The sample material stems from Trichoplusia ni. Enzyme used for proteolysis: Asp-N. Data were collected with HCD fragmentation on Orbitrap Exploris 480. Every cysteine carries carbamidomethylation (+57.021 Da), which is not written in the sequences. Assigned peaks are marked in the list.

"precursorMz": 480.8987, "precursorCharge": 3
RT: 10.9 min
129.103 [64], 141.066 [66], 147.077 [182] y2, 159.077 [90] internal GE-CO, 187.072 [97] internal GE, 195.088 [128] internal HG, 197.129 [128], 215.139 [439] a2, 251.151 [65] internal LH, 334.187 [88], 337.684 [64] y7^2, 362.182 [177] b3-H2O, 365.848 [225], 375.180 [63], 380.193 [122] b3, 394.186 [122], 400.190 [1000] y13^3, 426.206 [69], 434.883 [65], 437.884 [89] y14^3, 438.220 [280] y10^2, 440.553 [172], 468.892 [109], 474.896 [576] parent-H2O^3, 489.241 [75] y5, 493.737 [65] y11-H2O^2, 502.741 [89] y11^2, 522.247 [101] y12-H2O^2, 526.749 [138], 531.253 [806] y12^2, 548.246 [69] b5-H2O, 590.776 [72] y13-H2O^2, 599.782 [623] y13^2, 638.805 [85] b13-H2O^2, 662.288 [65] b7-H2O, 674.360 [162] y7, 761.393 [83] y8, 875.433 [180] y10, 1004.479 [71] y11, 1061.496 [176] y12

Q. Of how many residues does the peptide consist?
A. Length: 15 residues.

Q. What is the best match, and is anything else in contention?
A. ELHGEGGSGKRGEAG, almost certain, 99%